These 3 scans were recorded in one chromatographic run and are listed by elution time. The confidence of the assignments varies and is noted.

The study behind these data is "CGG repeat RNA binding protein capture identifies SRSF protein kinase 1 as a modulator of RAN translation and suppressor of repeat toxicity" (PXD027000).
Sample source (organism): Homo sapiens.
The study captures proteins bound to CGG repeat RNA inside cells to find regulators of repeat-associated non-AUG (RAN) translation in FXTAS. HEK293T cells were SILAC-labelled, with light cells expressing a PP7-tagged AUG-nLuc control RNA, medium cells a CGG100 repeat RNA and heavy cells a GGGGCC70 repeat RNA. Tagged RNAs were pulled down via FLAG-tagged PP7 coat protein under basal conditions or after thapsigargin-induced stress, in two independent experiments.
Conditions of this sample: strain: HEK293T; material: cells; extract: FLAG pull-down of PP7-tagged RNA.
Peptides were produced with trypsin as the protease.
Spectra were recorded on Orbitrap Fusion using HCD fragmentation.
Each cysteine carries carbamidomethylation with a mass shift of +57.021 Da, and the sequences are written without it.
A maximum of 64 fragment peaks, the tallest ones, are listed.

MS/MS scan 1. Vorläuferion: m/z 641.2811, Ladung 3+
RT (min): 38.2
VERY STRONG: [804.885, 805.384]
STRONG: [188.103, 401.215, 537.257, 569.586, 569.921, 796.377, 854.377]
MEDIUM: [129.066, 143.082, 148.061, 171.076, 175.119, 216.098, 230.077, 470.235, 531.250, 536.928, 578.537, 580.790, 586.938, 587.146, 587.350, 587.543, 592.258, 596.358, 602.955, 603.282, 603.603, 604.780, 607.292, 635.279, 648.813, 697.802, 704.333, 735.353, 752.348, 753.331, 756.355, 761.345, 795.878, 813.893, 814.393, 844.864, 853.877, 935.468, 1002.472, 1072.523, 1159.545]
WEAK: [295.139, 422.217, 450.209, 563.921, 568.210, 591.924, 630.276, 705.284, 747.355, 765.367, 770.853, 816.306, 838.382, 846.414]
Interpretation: NTPSQHSHSIQHS(+79.97)PER
Match confidence: confident
PTMs: phosphorylation on S13
Elemental formula: C75H117N28O30P
Backbone bonds with an ion: 5 of 15
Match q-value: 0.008
Taxon: Homo sapiens
Interpreted peaks: 175.12 = y1; 188.10 = a2; 216.10 = b2; 295.14 = b3-H2O; 401.22 = y3; 450.21 = internal-PSQH; 470.24 = y4-H3PO4; 568.21 = y4; 569.59 = y14^3+; 569.92 = y14^3+ isotope; 607.29 = y5-H3PO4; 635.28 = precursor-H2O^3+; 648.81 = y11-H3PO4^2+; 697.80 = y11^2+; 735.35 = y6-H3PO4; 756.36 = y13-H3PO4^2+; 804.89 = y14-H3PO4^2+; 805.38 = y14-H3PO4^2+ isotope; 816.31 = y6-NH3; 844.86 = y14-H2O^2+; 853.88 = y14^2+; 854.38 = y14^2+ isotope; 935.47 = y8-H3PO4; 1072.52 = y9-H3PO4

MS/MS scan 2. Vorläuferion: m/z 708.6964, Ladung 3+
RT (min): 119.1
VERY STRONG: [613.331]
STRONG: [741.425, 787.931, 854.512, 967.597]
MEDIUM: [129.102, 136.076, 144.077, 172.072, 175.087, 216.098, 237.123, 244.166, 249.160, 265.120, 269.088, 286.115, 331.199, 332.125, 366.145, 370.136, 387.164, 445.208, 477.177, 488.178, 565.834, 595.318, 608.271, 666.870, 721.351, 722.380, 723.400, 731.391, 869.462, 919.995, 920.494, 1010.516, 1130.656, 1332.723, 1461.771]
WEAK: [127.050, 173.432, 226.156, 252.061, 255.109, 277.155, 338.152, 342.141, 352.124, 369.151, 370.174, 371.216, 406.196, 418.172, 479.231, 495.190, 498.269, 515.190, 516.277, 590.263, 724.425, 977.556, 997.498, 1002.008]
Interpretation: unassigned

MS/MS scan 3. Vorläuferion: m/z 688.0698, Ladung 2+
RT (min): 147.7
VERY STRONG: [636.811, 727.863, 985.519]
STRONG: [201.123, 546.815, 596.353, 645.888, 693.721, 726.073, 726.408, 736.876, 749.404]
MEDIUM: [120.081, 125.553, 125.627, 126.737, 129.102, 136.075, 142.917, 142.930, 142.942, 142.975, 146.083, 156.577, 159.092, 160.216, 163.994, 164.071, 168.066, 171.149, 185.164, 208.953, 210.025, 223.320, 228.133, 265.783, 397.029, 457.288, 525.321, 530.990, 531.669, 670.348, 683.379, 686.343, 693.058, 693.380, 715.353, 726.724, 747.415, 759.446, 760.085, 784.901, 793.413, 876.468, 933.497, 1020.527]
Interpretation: not identified